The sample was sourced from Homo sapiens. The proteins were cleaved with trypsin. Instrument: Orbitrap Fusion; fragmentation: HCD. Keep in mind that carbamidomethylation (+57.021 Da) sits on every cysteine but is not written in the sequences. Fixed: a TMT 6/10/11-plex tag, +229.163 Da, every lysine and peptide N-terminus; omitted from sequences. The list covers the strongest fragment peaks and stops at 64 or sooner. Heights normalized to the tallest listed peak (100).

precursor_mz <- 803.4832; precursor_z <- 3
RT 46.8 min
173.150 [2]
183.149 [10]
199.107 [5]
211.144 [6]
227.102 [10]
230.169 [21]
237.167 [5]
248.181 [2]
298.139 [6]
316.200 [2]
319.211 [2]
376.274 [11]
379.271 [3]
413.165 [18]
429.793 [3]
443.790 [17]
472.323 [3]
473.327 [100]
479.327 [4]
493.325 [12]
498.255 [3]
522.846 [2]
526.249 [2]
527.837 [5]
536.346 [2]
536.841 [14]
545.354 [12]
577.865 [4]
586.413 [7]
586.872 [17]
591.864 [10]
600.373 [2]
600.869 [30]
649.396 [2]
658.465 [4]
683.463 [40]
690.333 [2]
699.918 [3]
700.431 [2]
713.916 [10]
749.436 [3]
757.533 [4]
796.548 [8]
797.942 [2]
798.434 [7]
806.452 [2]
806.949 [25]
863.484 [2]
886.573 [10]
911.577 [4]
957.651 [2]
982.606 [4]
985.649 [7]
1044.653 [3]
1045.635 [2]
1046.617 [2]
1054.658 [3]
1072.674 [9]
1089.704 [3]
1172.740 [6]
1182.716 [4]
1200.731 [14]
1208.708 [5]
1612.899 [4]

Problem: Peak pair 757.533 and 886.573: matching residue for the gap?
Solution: Spacing 129.040 -> glutamate (E), residue mass 129.043.

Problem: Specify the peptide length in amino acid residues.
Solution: Its length is 16 residues.

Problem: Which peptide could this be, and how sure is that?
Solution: AKVEVSQPEADLPLPK (confidence 0.99)

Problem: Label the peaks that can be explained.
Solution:
- internal LP-CO, 183.149
- internal PE-CO, 199.107
- internal LP, 211.144
- internal PE, 227.102
- tag ion, 230.169
- y2++, 237.167
- internal PEA, 298.139
- y1+, 376.274
- b3++, 379.271
- internal PEAD, 413.165
- b4++, 443.790
- y2+, 473.327
- b5++, 493.325
- internal PEADL, 526.249
- b6-H2O++, 527.837
- b6++, 536.841
- y3+, 586.413
- b7-H2O++, 591.864
- b7++, 600.869
- b8++, 649.396
- b2+, 658.465
- y4+, 683.463
- b9++, 713.916
- b10++, 749.436
- b3+, 757.533
- y5+, 796.548
- b11-H2O++, 797.942
- b11-NH3++, 798.434
- b11++, 806.949
- b12++, 863.484
- b4+, 886.573
- y6+, 911.577
- a5+, 957.651
- y7+, 982.606
- b5+, 985.649
- b6-H2O+, 1054.658
- b6+, 1072.674
- a7+, 1172.740
- b7-H2O+, 1182.716
- b7+, 1200.731
- y9+, 1208.708
- b11+, 1612.899

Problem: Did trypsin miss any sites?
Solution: 1 left uncut: after K2.

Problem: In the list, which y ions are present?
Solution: y1, y2, y3, y4, y5, y6, y7 and y9.

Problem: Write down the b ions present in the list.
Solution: b2, b3, b4, b5, b6, b7, b8, b9, b10, b11 and b12.

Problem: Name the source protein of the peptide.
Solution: Protein AHNAK2 (AHNAK2, Q8IVF2), residues 5109 to 5124.